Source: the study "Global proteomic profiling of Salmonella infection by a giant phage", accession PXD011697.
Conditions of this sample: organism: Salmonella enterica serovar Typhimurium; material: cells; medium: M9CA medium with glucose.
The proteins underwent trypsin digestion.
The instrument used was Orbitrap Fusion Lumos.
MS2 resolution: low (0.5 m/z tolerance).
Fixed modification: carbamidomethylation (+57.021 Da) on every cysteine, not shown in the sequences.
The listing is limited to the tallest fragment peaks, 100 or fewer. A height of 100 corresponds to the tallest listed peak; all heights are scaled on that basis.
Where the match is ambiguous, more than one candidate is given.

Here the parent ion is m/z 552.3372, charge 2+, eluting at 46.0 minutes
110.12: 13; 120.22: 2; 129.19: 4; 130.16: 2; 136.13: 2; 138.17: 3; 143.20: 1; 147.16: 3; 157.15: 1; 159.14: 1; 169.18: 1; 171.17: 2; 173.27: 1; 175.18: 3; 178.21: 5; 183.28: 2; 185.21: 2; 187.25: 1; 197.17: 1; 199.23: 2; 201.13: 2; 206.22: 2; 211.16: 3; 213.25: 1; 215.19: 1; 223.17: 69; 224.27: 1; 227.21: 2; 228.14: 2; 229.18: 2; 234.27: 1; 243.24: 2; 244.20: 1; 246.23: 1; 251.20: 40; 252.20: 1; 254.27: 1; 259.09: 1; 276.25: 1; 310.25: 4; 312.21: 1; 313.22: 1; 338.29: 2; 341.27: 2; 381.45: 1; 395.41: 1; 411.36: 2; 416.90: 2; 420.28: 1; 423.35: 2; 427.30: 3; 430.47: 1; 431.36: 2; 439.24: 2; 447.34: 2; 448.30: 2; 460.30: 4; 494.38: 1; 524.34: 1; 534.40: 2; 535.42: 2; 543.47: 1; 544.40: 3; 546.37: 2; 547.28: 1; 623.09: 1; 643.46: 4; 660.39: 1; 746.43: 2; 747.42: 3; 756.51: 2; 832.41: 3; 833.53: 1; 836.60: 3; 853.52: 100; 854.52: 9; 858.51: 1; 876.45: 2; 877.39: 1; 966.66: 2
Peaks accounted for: {"y1": 175.18, "y5": 544.40, "y6": 643.46, "y8": 853.52, "y8 2+": 427.30, "y9": 966.66, "b2": 251.20, "y2-NH3": 229.18, "y8-NH3": 836.60, "a2": 223.17, "y8 13C": 854.52}
Top candidate: HIPLVIANAR
Probability correct: 0.99
Elemental formula: C50H86N16O12 | Calculated mass: 1102.6611 Da | Intensity explained: 64% | Observed mass: 1102.660 Da | Order not fixed by the main ion series: P3-L4, I6-A9